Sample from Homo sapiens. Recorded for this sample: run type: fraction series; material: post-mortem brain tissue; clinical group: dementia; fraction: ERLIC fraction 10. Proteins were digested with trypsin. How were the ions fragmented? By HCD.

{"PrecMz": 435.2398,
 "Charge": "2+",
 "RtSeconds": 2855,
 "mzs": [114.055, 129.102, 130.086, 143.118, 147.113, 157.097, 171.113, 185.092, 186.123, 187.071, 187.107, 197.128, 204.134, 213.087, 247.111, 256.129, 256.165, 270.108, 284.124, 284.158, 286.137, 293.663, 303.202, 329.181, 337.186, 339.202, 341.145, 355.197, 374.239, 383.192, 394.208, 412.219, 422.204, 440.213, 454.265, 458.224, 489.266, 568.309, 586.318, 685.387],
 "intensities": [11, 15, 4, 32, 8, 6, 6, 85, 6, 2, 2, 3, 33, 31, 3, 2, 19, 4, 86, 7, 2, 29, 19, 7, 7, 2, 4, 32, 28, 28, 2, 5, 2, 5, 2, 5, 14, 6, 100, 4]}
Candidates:
* [Acetyl]-AAVPDAVGK | high, 99%
Modifications: acetylation on the N-terminus | Elemental formula: C38H64N10O13 | Share of listed intensity explained: 89% | Cleavages seen: 8 of 8 | Precursor neutral mass: 868.465 Da
Peak identities: 147.113 y1 +K, 204.134 y2 +G, 303.202 y3 +V, 374.239 y4 +A, 489.266 y5 +D, 586.318 y6 +P, 293.663 y6²⁺, 685.387 y7 +V, 114.055 b1 +[Acetyl]-A, 185.092 b2 +A, 284.158 b3 +V, 129.102 y1-H2O, 130.086 y1-NH3, 186.123 y2-H2O, 187.107 y2-NH3, 568.309 y6-H2O, 157.097 a2, 256.165 a3, 143.118 int AV-CO, 171.113 int AV, 187.071 int DA, 197.128 int VP, 213.087 int PD, 284.124 int PDA, 286.137 int DAV, 383.192 int AVPD, 440.213 int PDAVG